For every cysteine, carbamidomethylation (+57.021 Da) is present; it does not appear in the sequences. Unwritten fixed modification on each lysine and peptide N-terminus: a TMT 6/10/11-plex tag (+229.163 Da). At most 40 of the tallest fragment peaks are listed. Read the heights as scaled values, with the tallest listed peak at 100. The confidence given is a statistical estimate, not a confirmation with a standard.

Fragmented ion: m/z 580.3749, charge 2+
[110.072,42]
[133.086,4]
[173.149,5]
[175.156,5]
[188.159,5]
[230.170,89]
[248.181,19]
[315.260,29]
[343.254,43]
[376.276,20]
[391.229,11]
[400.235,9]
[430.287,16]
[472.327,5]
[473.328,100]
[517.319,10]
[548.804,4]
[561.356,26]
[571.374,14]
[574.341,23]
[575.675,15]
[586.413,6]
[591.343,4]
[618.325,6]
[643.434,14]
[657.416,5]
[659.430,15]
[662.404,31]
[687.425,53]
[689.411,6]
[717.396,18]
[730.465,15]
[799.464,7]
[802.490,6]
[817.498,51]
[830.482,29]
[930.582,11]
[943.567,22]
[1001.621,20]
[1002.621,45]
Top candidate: ISSGLPK, probability 99%
Mods: only the fixed ones
Chemical formula: C47[13C]8H96N10[15N]2O14
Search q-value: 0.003
Taxon: Mus musculus
Measured neutral mass: 1158.735 Da
Specificity: one end was not made by the enzyme
Marked peaks: tag ion = 230.170, a1 = 315.260, b1 = 343.254, y1 = 376.276, b2 = 430.287, y2 = 473.328, b3 = 517.319, prec-H2O²⁺ = 571.374, b4 = 574.341, y3 = 586.413, y4 = 643.434, a5 = 659.430, b5 = 687.425, y5 = 730.465, y6 = 817.498

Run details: The specimen is from Mus musculus. Protein cleavage by trypsin. Acquisition instrument: Q Exactive.